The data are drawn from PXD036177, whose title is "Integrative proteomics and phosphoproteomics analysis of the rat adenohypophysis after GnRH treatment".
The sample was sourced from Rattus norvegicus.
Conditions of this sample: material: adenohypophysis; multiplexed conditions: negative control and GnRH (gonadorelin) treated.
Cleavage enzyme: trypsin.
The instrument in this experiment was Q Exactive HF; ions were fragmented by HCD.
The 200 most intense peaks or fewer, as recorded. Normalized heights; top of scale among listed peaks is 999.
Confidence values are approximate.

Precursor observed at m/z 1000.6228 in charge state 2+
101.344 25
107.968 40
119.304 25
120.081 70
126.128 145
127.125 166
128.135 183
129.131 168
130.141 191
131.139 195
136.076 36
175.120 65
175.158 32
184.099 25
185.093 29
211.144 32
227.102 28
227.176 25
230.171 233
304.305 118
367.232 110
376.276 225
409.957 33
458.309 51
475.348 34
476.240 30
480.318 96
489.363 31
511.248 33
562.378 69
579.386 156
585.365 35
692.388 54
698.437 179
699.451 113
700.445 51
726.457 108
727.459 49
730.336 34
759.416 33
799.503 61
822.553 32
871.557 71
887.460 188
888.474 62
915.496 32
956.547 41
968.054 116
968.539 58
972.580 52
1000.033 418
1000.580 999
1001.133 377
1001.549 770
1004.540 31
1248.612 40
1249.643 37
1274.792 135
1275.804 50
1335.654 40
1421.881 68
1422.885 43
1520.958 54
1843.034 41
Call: [TMT6plex]-HLVFPLLEFLSVK[TMT6plex] 99%
Mods: a TMT 6/10/11-plex tag on the N-terminus and a TMT 6/10/11-plex tag on K13 | Molecular formula: C93[13C]8H160N18[15N]2O21 | Calculated monoisotopic mass: 1999.2276 Da | Explained intensity: 36% | Bond coverage: 7 of 12 | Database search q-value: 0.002 | Order taken from the database: P5-L10
Peak labels: 376.276 y1; 475.348 y2; 562.378 y3; 1274.792 y9; 1421.881 y10; 1520.958 y11; 367.232 b1; 480.318 b2; 579.386 b3; 726.457 b4; 120.081 immonium F; 230.171 tag ion; 126.128 tag reporter; 127.125 tag reporter; 128.135 tag reporter; 129.131 tag reporter; 130.141 tag reporter; 131.139 tag reporter; 727.459 b4 isotope; 1275.804 y9 isotope; 1422.885 y10 isotope